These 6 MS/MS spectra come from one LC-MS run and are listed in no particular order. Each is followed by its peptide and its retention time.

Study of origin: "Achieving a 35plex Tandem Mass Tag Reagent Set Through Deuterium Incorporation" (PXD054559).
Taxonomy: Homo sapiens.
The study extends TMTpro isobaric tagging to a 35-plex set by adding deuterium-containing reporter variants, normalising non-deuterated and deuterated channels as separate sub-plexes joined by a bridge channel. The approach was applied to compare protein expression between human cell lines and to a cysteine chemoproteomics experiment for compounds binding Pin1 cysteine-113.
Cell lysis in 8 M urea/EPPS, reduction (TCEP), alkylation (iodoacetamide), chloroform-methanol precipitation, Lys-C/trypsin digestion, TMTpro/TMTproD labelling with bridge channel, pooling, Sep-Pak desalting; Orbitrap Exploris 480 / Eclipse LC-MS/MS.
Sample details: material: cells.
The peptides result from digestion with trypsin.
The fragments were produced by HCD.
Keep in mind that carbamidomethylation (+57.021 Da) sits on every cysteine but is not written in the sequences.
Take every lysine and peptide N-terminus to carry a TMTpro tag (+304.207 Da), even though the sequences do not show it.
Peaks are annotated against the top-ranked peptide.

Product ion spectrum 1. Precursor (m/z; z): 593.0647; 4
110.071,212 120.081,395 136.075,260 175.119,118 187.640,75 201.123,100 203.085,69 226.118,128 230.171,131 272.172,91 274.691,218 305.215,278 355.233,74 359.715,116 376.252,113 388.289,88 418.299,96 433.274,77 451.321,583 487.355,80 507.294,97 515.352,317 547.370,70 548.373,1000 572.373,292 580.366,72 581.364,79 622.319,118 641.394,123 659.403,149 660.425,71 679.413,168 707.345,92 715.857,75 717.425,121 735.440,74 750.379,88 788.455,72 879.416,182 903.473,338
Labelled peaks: y2++ = 274.69, intact tag = 305.22, y1 = 451.32, a2 = 487.36, b2 = 515.35, y2 = 548.37, b3 = 572.37, b4-H2O = 641.39, b4 = 659.40, y3 = 679.41, b5 = 788.46, b6 = 903.47
ID: PLGSEDIDNQGLM[Oxidation]MPK
Reliability: 0.98
Could also be: nothing close
Recorded at 63.9 min

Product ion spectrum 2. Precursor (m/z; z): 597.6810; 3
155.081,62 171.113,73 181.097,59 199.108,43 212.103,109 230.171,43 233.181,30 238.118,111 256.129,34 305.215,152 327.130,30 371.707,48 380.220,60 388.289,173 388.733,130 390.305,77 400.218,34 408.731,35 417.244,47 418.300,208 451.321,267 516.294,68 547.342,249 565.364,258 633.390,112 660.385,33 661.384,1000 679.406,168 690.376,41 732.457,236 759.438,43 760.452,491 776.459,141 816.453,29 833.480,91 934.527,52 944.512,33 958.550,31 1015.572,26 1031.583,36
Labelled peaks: int. GP = 155.08, int. PT-CO = 171.11, int. PT-H2O = 181.10, int. PT = 199.11, int. PN = 212.10, int. PTG-H2O = 238.12, int. PTG = 256.13, intact tag = 305.22, y4-NH3++ = 380.22, y4++ = 388.73, a1 = 390.31, y5-NH3++ = 408.73, y5++ = 417.24, b1 = 418.30, y1 = 451.32, y7++ = 516.29, b2 = 547.34, y2 = 565.36, a3 = 633.39, b3 = 661.38, y3 = 679.41, a4 = 732.46, y4-NH3 = 759.44, b4 = 760.45, y4 = 776.46, y5-NH3 = 816.45, y5 = 833.48, y6 = 934.53, b6 = 958.55, b7 = 1015.57, y7 = 1031.58
ID: IENVPTGPNNK
Reliability: 0.99
Could also be: nothing close
Recorded at 34.7 min

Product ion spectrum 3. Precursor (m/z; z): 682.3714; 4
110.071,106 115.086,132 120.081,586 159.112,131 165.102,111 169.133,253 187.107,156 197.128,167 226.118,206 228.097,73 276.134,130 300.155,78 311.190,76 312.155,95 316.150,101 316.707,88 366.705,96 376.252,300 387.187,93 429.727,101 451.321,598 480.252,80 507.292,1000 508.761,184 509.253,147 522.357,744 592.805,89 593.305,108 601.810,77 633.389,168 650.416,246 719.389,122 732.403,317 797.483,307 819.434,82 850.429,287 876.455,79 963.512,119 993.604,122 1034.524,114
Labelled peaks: F immonium = 120.08, int. VS-CO = 159.11, int. PV-CO = 169.13, int. VS = 187.11, int. PV = 197.13, int. PQ = 226.12, int. FQ = 276.13, int. VEA = 300.16, int. VDP = 312.16, int. SVE = 316.15, b1 = 376.25, int. SVEA = 387.19, y1 = 451.32, b2 = 507.29, y2 = 522.36, y3-NH3 = 633.39, y3 = 650.42, b4 = 732.40, y4 = 797.48, b5 = 819.43, b6 = 876.46, y6 = 993.60, b8 = 1034.52
ID: AMPQSGTGVSVEAVDPVFQAK
Reliability: 0.99
Could also be: nothing close
Recorded at 72.0 min

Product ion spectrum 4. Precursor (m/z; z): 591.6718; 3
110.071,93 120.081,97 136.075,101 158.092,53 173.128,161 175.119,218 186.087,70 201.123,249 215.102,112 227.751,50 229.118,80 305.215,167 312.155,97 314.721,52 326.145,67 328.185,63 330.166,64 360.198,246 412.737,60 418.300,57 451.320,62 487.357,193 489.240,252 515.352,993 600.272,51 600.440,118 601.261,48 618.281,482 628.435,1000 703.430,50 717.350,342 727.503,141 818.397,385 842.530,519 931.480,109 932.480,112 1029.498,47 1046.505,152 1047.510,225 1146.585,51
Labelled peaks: y1-NH3 = 158.09, int. TV-CO = 173.13, y1 = 175.12, int. GQ = 186.09, int. TV = 201.12, int. VD = 215.10, int. DL = 229.12, intact tag = 305.22, int. DLT-H2O = 312.16, int. LVD = 328.19, int. DLT = 330.17, y3 = 360.20, a2 = 487.36, y4 = 489.24, b2 = 515.35, y5-H2O = 600.27, a3 = 600.44, y5-NH3 = 601.26, y5 = 618.28, b3 = 628.44, y6 = 717.35, b4 = 727.50, y7 = 818.40, b5 = 842.53, y8 = 931.48, y8 isotope = 932.48, y9 = 1046.51
ID: PLLVDLTVEEGQR
Reliability: 0.99
Could also be: nothing close
Recorded at 76.7 min

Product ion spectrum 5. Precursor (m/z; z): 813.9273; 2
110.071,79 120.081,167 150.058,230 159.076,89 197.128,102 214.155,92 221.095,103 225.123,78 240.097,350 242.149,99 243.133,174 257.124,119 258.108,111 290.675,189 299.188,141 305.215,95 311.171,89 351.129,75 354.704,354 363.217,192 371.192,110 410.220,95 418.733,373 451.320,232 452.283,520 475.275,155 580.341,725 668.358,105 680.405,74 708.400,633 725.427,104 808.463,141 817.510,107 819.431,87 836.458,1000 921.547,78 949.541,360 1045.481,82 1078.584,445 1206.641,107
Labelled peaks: F immonium = 120.08, y1 = 150.06, int. SA = 159.08, int. QL-CO = 214.16, y2 = 221.10, int. LE-H2O = 225.12, int. EQ-H2O = 240.10, int. QL = 242.15, int. LE = 243.13, int. QQ = 257.12, int. EQ = 258.11, intact tag = 305.22, int. QLE = 371.19, b1 = 452.28, b2 = 580.34, a3 = 680.41, b3 = 708.40, a4 = 808.46, b4-NH3 = 819.43, b4 = 836.46, a5 = 921.55, b5 = 949.54, b6 = 1078.58, b7 = 1206.64
ID: FQQQLEQLSAM
Reliability: 0.99
Could also be: nothing close
Recorded at 84.3 min

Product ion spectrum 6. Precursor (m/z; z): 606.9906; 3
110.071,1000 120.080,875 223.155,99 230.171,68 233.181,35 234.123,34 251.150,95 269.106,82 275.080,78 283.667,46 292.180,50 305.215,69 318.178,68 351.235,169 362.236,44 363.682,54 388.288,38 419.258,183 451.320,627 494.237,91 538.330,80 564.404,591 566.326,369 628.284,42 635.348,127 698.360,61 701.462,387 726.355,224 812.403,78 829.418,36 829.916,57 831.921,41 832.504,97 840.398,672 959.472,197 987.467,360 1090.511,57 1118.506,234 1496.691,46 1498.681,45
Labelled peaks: H immonium = 110.07, F immonium = 120.08, int. HL-CO = 223.16, int. HL = 251.15, int. MH = 269.11, int. CN = 275.08, intact tag = 305.22, y3++ = 351.24, b1 = 362.24, b2 = 419.26, y1 = 451.32, a3 = 538.33, y2 = 564.40, b3 = 566.33, b8++ = 628.28, a4 = 698.36, y3 = 701.46, b4 = 726.36, a5 = 812.40, y4 = 832.50, b5 = 840.40, a6 = 959.47, b6 = 987.47, a7 = 1090.51, b7 = 1118.51
ID: GGFCNFMHLK
Reliability: 0.99
Could also be: nothing close
Recorded at 62.6 min